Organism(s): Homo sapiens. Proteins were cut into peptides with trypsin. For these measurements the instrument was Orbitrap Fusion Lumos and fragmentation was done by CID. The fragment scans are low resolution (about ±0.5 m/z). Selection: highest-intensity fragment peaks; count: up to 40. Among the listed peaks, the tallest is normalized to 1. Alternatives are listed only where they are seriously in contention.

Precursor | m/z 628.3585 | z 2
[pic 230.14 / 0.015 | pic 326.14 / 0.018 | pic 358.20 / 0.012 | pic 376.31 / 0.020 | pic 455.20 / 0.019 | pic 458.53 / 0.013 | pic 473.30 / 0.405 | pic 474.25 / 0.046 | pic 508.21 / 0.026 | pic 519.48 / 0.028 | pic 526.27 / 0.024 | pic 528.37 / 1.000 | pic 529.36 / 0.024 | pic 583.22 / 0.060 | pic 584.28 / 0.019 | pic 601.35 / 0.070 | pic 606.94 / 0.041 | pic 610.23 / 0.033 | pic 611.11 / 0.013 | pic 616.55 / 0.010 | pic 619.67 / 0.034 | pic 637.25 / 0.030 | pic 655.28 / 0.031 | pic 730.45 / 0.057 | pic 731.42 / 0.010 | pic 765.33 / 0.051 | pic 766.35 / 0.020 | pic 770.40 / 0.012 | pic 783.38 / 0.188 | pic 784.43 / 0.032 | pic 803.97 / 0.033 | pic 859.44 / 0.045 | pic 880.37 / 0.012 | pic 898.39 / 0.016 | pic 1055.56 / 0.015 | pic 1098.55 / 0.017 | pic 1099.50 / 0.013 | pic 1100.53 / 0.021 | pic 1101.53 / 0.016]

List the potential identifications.
1. SLPVEEQPK[+229.1629] [near certain]

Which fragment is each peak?
473.30 = y(2)+; 474.25 = y(2)+ isotope; 508.21 = b(5)-H2O+; 526.27 = b(5)+; 528.37 = y(7)++; 601.35 = y(3)+; 637.25 = b(6)-H2O+; 655.28 = b(6)+; 730.45 = y(4)+; 731.42 = y(4)+ isotope; 765.33 = b(7)-H2O+; 783.38 = b(7)+; 784.43 = b(7)+ isotope; 859.44 = y(5)+; 880.37 = b(8)+

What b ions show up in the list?
b5, b6, b7 and b8.

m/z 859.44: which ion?
mz=859.44; ion=y(5)+; description=the last 5 residues (EEQPK), charge 1+